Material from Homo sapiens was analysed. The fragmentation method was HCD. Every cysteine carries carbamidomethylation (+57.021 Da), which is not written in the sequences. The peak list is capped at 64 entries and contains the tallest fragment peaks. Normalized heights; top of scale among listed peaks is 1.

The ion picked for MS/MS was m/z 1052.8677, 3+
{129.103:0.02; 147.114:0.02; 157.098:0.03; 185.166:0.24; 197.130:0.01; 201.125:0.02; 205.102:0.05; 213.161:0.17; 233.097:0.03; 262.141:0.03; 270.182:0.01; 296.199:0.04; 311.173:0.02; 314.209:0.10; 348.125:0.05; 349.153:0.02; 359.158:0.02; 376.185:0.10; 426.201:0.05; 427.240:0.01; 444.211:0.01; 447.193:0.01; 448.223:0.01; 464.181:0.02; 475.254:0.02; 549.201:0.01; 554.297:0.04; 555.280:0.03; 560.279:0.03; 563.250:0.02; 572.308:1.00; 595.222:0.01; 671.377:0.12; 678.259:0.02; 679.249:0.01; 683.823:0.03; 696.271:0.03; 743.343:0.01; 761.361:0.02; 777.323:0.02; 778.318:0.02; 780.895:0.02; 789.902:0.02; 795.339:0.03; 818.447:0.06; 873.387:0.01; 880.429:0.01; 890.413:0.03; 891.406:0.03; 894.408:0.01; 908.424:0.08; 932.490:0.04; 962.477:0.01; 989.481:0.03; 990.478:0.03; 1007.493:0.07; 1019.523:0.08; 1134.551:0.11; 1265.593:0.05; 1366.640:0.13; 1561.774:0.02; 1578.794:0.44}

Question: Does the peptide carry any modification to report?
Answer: No modifications to list.

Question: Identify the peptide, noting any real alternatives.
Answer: KPLYTPGQQVYFRIVTMDSNFVPVNDK
P(correct): 0.90

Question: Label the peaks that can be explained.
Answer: 147.114 -> y1, 262.141 -> y2, 376.185 -> y3, 475.254 -> y4, 572.308 -> y5, 671.377 -> y6, 818.447 -> y7, 932.490 -> y8, 1019.523 -> y9, 1134.551 -> y10, 1265.593 -> y11, 1366.640 -> y12, 683.823 -> y12++, 1578.794 -> y14, 789.902 -> y14++, 129.103 -> y1-H2O, 359.158 -> y3-NH3, 554.297 -> y5-H2O, 555.280 -> y5-NH3, 1561.774 -> y14-NH3, 780.895 -> y14-H2O++, 185.166 -> int IV-CO, 197.130 -> int VP, 201.125 -> int VT, 205.102 -> int TM-CO, 213.161 -> int IV, 233.097 -> int TM, 296.199 -> int VPV, 311.173 -> int PVN, 314.209 -> int IVT, 348.125 -> int TMD, 349.153 -> int SNF, 426.201 -> int PVND, 447.193 -> int VTMD, 448.223 -> int SNFV, 464.181 -> int DSNF

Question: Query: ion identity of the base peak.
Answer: That's y5 at m/z 572.308, in other words the last 5 residues (PVNDK), charge 1+.

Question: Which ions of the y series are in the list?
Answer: y1, y2, y3, y4, y5, y6, y7, y8, y9, y10, y11, y12 and y14.